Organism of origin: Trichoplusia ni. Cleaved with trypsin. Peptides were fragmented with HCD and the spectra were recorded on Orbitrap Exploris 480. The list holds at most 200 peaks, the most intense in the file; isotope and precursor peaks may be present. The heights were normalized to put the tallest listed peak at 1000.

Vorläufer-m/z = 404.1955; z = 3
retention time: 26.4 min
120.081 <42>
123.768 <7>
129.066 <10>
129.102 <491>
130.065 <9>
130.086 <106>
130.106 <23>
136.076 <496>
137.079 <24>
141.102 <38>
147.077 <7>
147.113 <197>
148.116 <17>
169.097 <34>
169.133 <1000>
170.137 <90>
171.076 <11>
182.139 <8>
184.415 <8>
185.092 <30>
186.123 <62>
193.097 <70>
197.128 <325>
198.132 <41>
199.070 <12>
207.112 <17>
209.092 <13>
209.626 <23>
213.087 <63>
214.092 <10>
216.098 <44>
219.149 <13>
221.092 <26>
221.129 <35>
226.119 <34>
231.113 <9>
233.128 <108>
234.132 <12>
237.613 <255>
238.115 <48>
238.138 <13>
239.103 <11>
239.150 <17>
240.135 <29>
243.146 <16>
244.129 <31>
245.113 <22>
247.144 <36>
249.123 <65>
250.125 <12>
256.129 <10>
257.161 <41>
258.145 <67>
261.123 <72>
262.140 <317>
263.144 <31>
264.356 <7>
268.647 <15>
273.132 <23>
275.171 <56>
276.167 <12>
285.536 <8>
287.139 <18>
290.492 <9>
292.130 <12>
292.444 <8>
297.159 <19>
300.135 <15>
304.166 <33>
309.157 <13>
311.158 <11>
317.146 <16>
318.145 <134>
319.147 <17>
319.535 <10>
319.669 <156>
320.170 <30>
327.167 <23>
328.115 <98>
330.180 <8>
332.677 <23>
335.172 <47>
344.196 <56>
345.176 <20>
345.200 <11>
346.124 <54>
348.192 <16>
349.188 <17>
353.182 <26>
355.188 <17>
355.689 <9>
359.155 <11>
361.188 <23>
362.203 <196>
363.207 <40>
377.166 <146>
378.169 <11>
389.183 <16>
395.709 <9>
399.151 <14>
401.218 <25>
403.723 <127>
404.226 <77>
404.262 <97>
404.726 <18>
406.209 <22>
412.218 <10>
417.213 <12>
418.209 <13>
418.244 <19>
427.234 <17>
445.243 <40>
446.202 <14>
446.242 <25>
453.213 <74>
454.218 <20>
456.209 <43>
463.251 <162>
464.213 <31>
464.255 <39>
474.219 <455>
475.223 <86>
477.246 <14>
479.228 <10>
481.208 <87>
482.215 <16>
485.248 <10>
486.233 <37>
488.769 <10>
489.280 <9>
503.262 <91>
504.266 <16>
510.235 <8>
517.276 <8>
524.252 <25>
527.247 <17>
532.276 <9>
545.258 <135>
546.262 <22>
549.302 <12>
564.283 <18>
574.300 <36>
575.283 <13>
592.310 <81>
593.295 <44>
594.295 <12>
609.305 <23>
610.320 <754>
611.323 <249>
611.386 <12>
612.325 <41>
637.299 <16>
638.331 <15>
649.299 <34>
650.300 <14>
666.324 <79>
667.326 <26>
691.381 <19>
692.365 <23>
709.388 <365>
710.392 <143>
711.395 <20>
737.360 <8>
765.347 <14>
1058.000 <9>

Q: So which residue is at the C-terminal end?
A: Lysine, symbol K.

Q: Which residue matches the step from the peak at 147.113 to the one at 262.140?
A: The gap is 115.027, which matches aspartate (D), residue mass 115.027.

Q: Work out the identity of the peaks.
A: 129.102: y1-H2O, 130.086: y1-NH3, 130.106: y1-H2O isotope, 136.076: imm. Y, 137.079: imm. Y isotope, 147.113: y1, 148.116: y1 isotope, 169.097: b2-NH3, 186.123: b2, 237.613: y4++, 238.115: y4++ isotope, 244.129: y2-H2O, 245.113: y2-NH3, 262.140: y2, 263.144: y2 isotope, 273.132: y5++, 292.130: int GYA, 318.145: int PYG, 319.147: int PYG isotope, 328.115: int PDD, 359.155: y3-H2O, 377.166: y3, 378.169: y3 isotope, 389.183: int GYAP, 399.151: int APDD, 446.242: int KPYG, 456.209: y4-H2O, 474.219: y4, 475.223: y4 isotope, 481.208: int PYGY, 482.215: int PYGY isotope, 485.248: b5-H2O, 486.233: b5-NH3, 503.262: b5, 504.266: b5 isotope, 527.247: y5-H2O, 545.258: y5, 546.262: y5 isotope, 638.331: a6, 649.299: b6-NH3, 650.300: b6-NH3 isotope, 666.324: b6, 667.326: b6 isotope, 737.360: b7, 765.347: y7

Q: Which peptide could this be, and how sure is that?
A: GKPYGYAPDDK
Reliability: 99%

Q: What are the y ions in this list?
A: y1, y2, y3, y4, y5 and y7.

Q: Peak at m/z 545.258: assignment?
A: The signal at m/z 545.258 corresponds to y5, namely the last 5 residues (APDDK), charge 1+.